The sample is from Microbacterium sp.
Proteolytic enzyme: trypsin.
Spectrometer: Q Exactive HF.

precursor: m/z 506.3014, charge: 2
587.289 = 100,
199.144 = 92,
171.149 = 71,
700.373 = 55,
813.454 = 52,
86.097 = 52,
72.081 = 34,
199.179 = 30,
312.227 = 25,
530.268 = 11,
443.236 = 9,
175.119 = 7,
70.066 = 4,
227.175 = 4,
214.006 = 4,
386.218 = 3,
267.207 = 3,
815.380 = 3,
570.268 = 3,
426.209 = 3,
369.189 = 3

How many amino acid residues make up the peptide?
The peptide is 10 residues long.

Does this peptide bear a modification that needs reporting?
Nope.

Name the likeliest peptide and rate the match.
1. VVIIGSGPNR - firm

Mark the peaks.
70.066 immonium P
72.081 immonium V
86.097 immonium L/I
171.149 a2
175.119 y1
199.144 b2
199.179 internal II-CO
227.175 internal II
312.227 b3
369.189 y3-NH3
386.218 y3
426.209 y4-NH3
443.236 y4
530.268 y5
570.268 y6-NH3
587.289 y6
700.373 y7
813.454 y8

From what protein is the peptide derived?
Carbamoyl phosphate synthase large chain (carB, A0A147F5A9, Microbacterium testaceum), residues 555 to 564; number of other genes with the same peptide: 1.

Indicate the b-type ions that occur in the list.
b2 and b3.

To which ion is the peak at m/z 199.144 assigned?
m/z 199.144 corresponds to b2, i.e. the first 2 residues (VV), charge 1+.

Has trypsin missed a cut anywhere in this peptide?
None.